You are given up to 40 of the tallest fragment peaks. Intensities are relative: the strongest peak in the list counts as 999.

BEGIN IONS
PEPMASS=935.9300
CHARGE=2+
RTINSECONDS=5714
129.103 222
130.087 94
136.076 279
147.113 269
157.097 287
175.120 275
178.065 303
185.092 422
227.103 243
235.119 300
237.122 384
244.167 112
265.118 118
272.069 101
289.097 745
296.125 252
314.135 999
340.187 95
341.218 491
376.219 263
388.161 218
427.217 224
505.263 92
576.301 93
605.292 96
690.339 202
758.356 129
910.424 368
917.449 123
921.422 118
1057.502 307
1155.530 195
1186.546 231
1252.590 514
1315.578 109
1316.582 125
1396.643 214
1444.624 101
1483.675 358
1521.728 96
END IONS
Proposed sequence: SPELQEEFGYNAETQK selected as M+1
Confidence: very likely
Monoisotopic mass: 1868.8428 Da
Protein's organism: Homo sapiens
Observed mass: 1869.845 Da (M+1 peak)
Residues whose order the peaks leave open: S1-P2, G9-Y10, T14-Q15
Ions assigned: 129.10 y1-H2O, 130.09 y1-NH3, 136.08 imm(Y), 147.11 y1, 157.10 a2, 185.09 b2, 227.10 int(PE), 296.13 b3-H2O, 314.14 b3, 340.19 int(PEL), 376.22 y3, 427.22 b4, 505.26 y4, 576.30 y5, 690.34 y6, 910.42 y8, 1057.50 y9, 1186.55 y10, 1315.58 y11, 1316.58 y11 M+1

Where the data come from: Origin (species): Homo sapiens. Conditions of this sample: material: colon mucosa biopsy (sigmoid); clinical group: healthy control; method: nanoLC C18, Q Exactive Plus, positive DDA, label-free. Peptides were produced with trypsin as the protease. The data were collected using HCD fragmentation.